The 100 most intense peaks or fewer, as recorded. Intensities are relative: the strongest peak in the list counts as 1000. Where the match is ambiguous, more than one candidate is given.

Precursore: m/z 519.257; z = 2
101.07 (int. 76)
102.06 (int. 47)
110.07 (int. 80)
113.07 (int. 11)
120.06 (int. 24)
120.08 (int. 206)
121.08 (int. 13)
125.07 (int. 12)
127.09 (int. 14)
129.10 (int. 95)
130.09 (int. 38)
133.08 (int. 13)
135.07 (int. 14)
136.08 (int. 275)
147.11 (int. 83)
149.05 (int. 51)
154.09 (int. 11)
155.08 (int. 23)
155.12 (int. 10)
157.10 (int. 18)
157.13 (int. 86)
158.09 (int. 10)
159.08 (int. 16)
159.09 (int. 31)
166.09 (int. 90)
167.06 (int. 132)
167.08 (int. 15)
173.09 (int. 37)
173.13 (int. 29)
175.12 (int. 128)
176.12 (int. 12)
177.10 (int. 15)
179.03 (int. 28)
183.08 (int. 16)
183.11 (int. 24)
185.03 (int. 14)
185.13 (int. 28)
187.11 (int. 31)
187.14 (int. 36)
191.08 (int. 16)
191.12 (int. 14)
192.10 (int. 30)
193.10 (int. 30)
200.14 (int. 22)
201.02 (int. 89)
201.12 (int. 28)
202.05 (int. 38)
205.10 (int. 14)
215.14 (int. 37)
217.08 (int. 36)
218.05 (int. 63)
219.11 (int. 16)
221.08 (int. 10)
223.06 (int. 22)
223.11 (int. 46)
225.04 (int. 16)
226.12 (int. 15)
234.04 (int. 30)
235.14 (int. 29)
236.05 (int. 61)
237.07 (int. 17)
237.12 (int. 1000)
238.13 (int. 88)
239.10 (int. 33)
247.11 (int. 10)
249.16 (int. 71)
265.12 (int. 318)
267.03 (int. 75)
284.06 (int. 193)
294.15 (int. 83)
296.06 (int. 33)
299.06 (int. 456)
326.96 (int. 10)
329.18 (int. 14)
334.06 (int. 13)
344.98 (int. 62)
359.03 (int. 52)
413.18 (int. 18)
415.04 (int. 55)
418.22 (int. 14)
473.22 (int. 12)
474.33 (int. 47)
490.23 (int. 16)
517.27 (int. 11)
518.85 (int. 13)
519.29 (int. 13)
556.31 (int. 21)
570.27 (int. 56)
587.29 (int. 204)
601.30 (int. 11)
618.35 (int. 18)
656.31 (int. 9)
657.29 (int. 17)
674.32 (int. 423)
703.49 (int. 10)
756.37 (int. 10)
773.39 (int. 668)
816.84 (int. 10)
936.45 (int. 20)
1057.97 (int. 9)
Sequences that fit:
1) TYVSPWER (high, 99%)
Chemical formula: C48H68N12O14
Bond coverage: 6 of 7
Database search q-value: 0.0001
Protein match: Myozenin-1b isoform X1 (myoz1b, A0AC58GV91)
Residues: 134-141
Organism: Danio rerio
Neutral mass: 1036.499 Da
Order not fixed by the main ion series: W6-E7
Fragment ions:
- immonium E, 102.06
- immonium Y, 136.08
- y1-NH3, 158.09
- immonium W, 159.09
- y1, 175.12
- y1 iso1, 176.12
- internal VS, 187.11
- a2, 237.12
- a2 iso1, 238.13
- b2-H2O, 247.11
- b2, 265.12
- y4(2+), 294.15
- internal PWE, 413.18
- y3-NH3, 473.22
- y3, 490.23
- y4-NH3, 570.27
- y4, 587.29
- y5-H2O, 656.31
- y5, 674.32
- y6-NH3, 756.37
- y6, 773.39
- y7, 936.45

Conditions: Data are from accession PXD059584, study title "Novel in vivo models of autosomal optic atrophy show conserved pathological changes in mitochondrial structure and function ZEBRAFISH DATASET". Sampled organism(s): Danio rerio. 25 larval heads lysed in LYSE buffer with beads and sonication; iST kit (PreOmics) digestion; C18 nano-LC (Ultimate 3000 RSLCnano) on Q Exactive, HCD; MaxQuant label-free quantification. Conditions of this sample: material: larval heads. Peptides were produced with trypsin as the protease. Acquisition was done on Q Exactive. Fragment peaks have been charge-reduced to 1+ wherever their charge could be determined.